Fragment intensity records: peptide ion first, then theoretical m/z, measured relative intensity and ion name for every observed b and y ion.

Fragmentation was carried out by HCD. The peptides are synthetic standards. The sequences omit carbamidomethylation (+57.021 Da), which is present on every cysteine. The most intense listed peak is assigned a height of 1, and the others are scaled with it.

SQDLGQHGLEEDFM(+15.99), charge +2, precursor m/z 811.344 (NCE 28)
166.053|1.00 "y1"
216.098|0.26 "b2"
313.122|0.62 "y2"
331.125|0.34 "b3"
428.149|0.12 "y3"
444.209|0.05 "b4"
501.230|0.02 "b5"
533.252|0.03 "b10++"
557.191|0.05 "y4"
597.773|0.02 "b11++"
629.289|0.03 "b6"
646.285|0.05 "y11++"
655.286|0.21 "b12++"
686.234|0.04 "y5"
728.821|0.04 "b13++"
766.348|0.10 "b7"
823.369|0.05 "b8"
856.339|0.02 "y7"
936.453|0.18 "b9"
993.398|0.06 "y8"
1065.496|0.21 "b10"
1178.478|0.15 "y10"
1194.539|0.19 "b11"
1291.562|0.09 "y11"
1309.566|0.41 "b12"
1406.589|0.12 "y12"
1456.634|0.24 "b13"

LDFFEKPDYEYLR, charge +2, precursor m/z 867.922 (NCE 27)
175.119|0.06 "y1"
229.118|0.06 "b2"
376.187|0.22 "b3"
451.266|0.06 "y3"
478.230|0.02 "y7++"
523.255|0.07 "b4"
542.277|0.06 "y8++"
580.309|0.01 "y4"
652.298|0.13 "b5"
680.333|0.10 "y10++"
743.372|0.18 "y5"
753.867|0.51 "y11++"
780.393|0.03 "b6"
811.380|0.08 "y12++"
858.399|0.04 "y6"
955.452|1.00 "y7"
992.472|0.05 "b8"
1083.547|0.27 "y8"
1155.536|0.01 "b9"
1212.589|0.20 "y9"
1284.578|0.02 "b10"
1359.658|0.07 "y10"
1506.726|0.01 "y11"

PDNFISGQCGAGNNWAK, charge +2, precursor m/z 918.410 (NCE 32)
147.113|0.09 "y1"
213.087|0.31 "b2"
218.150|0.14 "y2"
327.130|1.00 "b3"
404.229|0.12 "y3"
474.198|0.72 "b4"
518.272|0.15 "y4"
587.282|0.13 "b5"
632.315|0.08 "y5"
674.314|0.05 "b6"
689.337|0.27 "y6"
731.336|0.04 "b7"
760.374|0.08 "y7"
817.395|0.26 "y8"
859.394|0.04 "b8"
977.426|0.29 "y9"
1019.425|0.02 "b9"
1105.484|0.05 "y10"
1162.506|0.32 "y11"
1204.505|0.01 "b12"
1249.538|0.87 "y12"
1318.548|0.02 "b13"
1362.622|0.25 "y13"
1432.591|0.04 "b14"
1509.690|0.05 "y14"
1618.670|0.01 "b15"
1623.733|0.03 "y15"
1738.760|0.03 "y16"

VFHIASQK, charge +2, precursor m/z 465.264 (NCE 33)
147.113|0.38 "y1"
247.144|0.07 "b2"
275.171|0.07 "y2"
342.195|1.00 "y6++"
362.203|0.24 "y3"
384.203|0.71 "b3"
392.211|0.02 "b7++"
415.730|0.33 "y7++"
433.241|0.65 "y4"
497.287|0.11 "b4"
546.325|0.65 "y5"
568.324|0.10 "b5"
655.356|0.06 "b6"
683.383|0.54 "y6"
830.452|0.10 "y7"

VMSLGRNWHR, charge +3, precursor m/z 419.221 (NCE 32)
175.119|0.36 "y1"
231.116|0.04 "b2"
312.178|0.04 "y2"
413.215|0.06 "y6++"
469.757|0.08 "y7++"
498.257|0.04 "y3"
513.273|1.00 "y8++"
578.793|0.65 "y9++"
612.300|0.05 "y4"

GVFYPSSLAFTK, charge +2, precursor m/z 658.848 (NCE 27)
157.097|0.05 "b2"
248.160|0.02 "y2"
304.166|0.46 "b3"
395.229|0.03 "y3"
425.737|0.26 "y8++"
466.266|0.02 "y4"
467.229|0.05 "b4"
507.269|0.11 "y9++"
580.803|0.01 "y10++"
666.382|0.02 "y6"
753.414|0.05 "y7"
850.467|1.00 "y8"
1013.530|0.17 "y9"
1160.599|0.08 "y10"

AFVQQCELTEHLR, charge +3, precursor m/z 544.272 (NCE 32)
175.119|0.26 "y1"
219.113|1.00 "b2"
288.203|0.15 "y2"
425.262|0.38 "y3"
529.258|0.21 "y8++"
554.305|0.47 "y4"
593.288|0.19 "y9++"
655.352|0.89 "y5"
657.317|0.22 "y10++"
706.851|0.27 "y11++"
768.436|0.59 "y6"
897.479|0.48 "y7"
1057.510|0.63 "y8"
1185.568|0.51 "y9"

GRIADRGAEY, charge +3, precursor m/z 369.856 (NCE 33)
182.081|1.00 "y1"
214.130|0.32 "b2"
327.214|0.10 "b3"
335.193|0.43 "b6++"
363.704|0.61 "b7++"
398.251|0.09 "b4"
399.222|0.60 "b8++"
463.744|0.95 "b9++"
513.278|0.46 "b5"

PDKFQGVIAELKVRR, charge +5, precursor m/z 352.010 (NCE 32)
175.119|0.41 "y1"
213.087|0.06 "b2"
215.648|0.08 "y3++"
224.494|0.08 "y5+++"
279.695|0.43 "y4++"
331.220|0.03 "y2"
336.237|0.80 "y5++"
337.169|0.03 "b6++"
341.182|0.07 "b3"
386.703|0.12 "b7++"
400.759|0.60 "y6++"
430.288|0.08 "y3"
436.277|1.00 "y7++"
443.245|0.02 "b8++"
488.250|0.04 "b4"
492.819|0.30 "y8++"
558.383|0.05 "y4"
570.864|0.02 "y10++"
616.309|0.04 "b5"
671.468|0.02 "y5"
673.330|0.07 "b6"
772.399|0.11 "b7"

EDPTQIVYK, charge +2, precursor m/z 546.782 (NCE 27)
147.113|0.07 "y1"
245.077|0.08 "b2"
310.176|0.12 "y2"
409.245|0.09 "y3"
424.747|1.00 "y7++"
482.261|0.02 "y8++"
522.329|0.10 "y4"
650.387|0.08 "y5"
751.435|0.08 "y6"
848.488|0.22 "y7"

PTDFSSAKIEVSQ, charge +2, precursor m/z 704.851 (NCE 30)
147.076|0.74 "y1"
199.108|0.41 "b2"
234.108|1.00 "y2"
314.135|0.70 "b3"
333.177|0.10 "y3"
417.703|0.02 "b8++"
461.203|0.22 "b4"
462.219|0.08 "y4"
474.245|0.02 "b9++"
538.767|0.13 "b10++"
548.235|0.13 "b5"
575.304|0.05 "y5"
588.301|0.11 "b11++"
631.817|0.07 "b12++"
635.267|0.05 "b6"
703.398|0.13 "y6"
706.304|0.16 "b7"
774.436|0.10 "y7"
834.399|0.12 "b8"
861.468|0.19 "y8"
947.483|0.13 "b9"
948.500|0.37 "y9"
1076.526|0.23 "b10"
1095.568|0.13 "y10"
1175.594|0.25 "b11"
1210.595|0.23 "y11"
1262.626|0.11 "b12"
1311.643|0.17 "y12"

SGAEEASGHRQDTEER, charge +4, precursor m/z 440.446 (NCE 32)
145.061|0.44 "b2"
175.119|0.21 "y1"
216.098|0.09 "b3"
304.162|0.33 "y2"
345.140|0.02 "b4"
357.504|0.08 "y8+++"
376.511|0.06 "y9+++"
405.522|0.13 "y10+++"
429.201|0.10 "y11+++"
433.204|0.04 "y3"
467.223|0.19 "y7++"
472.215|0.04 "y12+++"
474.183|0.01 "b5"
515.229|0.05 "y13+++"
534.252|0.29 "y4"
535.752|0.19 "y8++"
538.908|0.04 "y14+++"
555.750|0.05 "b11++"
557.915|0.04 "y15+++"
564.263|0.39 "y9++"
607.779|0.79 "y10++"
643.298|1.00 "y11++"
649.279|0.06 "y5"
707.819|0.95 "y12++"
772.340|0.40 "y13++"
777.337|0.08 "y6"
982.434|0.03 "b10"